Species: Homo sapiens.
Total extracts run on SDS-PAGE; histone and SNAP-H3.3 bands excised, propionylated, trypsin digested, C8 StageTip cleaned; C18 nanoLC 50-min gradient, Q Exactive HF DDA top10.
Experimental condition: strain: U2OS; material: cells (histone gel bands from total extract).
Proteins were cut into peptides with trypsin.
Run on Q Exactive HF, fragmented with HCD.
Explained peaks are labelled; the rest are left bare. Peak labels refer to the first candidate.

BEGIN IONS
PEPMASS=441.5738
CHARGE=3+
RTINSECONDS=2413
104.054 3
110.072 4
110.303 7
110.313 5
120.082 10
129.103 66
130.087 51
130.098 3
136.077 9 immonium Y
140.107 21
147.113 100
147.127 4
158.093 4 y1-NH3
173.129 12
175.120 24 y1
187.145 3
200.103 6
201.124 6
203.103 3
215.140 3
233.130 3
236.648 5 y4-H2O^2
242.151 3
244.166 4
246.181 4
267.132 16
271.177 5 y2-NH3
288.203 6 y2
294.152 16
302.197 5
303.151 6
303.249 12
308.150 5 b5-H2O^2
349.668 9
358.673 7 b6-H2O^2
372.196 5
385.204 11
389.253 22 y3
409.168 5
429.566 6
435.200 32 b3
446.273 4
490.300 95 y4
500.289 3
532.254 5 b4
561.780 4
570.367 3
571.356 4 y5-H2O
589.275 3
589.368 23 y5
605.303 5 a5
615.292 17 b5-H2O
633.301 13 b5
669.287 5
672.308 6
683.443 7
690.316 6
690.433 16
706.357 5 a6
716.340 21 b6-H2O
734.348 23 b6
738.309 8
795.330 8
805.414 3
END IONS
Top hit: YRDPTTVTTLR
Match confidence: confident
Alternatives: none close
Mass error: +0.4 ppm | Precursor neutral mass: 1321.700 Da